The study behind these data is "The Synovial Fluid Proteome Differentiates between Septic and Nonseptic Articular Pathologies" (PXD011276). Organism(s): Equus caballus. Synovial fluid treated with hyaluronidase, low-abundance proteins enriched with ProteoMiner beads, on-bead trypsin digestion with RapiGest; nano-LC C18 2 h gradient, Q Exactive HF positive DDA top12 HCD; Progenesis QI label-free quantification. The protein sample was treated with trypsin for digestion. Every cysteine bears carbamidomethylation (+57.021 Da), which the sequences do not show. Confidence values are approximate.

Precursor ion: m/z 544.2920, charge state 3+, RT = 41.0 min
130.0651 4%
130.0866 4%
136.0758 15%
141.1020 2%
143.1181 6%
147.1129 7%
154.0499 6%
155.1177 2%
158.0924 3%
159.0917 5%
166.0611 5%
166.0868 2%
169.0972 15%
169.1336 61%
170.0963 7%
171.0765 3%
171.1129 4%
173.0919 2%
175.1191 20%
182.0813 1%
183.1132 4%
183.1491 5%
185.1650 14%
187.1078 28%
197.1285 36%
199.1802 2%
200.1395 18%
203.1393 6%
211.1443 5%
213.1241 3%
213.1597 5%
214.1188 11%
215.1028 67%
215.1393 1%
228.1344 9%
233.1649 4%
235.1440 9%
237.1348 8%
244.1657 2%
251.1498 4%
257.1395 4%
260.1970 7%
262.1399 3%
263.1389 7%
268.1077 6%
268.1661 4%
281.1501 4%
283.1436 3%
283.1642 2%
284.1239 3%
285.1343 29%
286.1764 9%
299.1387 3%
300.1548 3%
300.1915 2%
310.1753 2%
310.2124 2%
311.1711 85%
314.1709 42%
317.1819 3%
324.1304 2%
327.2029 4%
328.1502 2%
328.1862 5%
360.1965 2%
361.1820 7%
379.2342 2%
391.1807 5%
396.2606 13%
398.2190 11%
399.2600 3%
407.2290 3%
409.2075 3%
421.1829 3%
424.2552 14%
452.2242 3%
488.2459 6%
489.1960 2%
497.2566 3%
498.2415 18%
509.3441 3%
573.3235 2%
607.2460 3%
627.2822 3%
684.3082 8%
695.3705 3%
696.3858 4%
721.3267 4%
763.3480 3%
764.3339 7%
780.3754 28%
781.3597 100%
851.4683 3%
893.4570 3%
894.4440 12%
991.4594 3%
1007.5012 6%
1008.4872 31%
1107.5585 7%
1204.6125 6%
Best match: VDVLPVNLPGEHGQ(deam)R
How sure: 0.98
Other contenders: -
Molecular formula: C71H115N21O23
Backbone bonds with an ion: 12 of 14
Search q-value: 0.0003
Protein match: Fibronectin (FN1, Q28377)
Protein positions: 939-953
Protein's organism: Equus caballus
Observed mass: 1629.854 Da
Order not shown by the fragments: V1-D2, G13-Q14
Labelled peaks: 158.0924 is y1-NH3, 175.1191 is y1, 187.1078 is a2, 215.1028 is b2, 268.1661 is LPG internal, 284.1239 is PGE internal, 286.1764 is a3, 310.2124 is VLP internal, 311.1711 is PVN internal, 314.1709 is b3, 324.1304 is GEH internal, 327.2029 is VNL internal, 328.1862 is DVL internal, 361.1820 is y3, 391.1807 is y7++, 421.1829 is PGEH internal, 424.2552 is LPVN internal, 498.2415 is y4, 607.2460 is PGEHGQ(deam) internal, 627.2822 is y5, 684.3082 is y6, 763.3480 is y7-H2O, 764.3339 is y7-NH3, 781.3597 is y7, 894.4440 is y8, 991.4594 is y9-NH3, 1008.4872 is y9, 1107.5585 is y10, 1204.6125 is y11